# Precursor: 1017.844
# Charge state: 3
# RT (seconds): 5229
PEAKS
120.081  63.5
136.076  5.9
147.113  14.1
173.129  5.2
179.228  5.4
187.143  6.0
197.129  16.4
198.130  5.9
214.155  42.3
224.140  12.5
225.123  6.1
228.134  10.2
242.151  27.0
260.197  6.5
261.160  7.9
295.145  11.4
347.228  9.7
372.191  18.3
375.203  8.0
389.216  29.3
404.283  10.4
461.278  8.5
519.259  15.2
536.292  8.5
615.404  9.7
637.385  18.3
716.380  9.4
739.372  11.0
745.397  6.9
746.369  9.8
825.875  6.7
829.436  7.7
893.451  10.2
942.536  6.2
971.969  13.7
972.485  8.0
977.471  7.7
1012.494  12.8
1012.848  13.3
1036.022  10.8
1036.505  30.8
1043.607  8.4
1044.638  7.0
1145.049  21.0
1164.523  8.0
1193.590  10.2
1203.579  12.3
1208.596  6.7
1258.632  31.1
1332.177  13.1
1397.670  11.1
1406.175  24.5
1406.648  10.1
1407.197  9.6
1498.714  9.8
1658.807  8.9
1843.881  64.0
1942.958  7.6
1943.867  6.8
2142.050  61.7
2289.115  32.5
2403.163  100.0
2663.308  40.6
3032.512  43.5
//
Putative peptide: QLFFLNFAQVWC[Carbamidomethyl]GTYRPEYAVNSIK [99%]
Explained intensity: 66%; Bonds covered: 13 of 24; Organism: Homo sapiens; Neutral mass: 3050.510 Da
Assigned peaks: 147.113 [y_1], 260.197 [y_2], 347.228 [y_3], 461.278 [y_4], 1843.881 [y_15], 1942.958 [y_16], 971.969 [y_16^2+], 1036.022 [y_17^2+], 2142.050 [y_18], 2289.115 [y_19], 1145.049 [y_19^2+], 2403.163 [y_20], 1258.632 [y_21^2+], 2663.308 [y_22], 1332.177 [y_22^2+], 242.151 [b_2], 389.216 [b_3], 536.292 [b_4], 1193.590 [y_20-NH3^2+], 224.140 [b_2-H2O], 225.123 [b_2-NH3], 372.191 [b_3-NH3], 519.259 [b_4-NH3], 745.397 [b_6-H2O], 893.451 [b_7-NH3], 214.155 [a_2], 228.134 [int LN], 261.160 [int LF], 295.145 [int FF], 375.203 [int FLN], 120.081 [imm(F)], 136.076 [imm(Y)]

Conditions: The biological source of the sample is Homo sapiens. Recorded for this sample: material: laser-microdissected glomeruli (FFPE kidney biopsy). Digested with trypsin.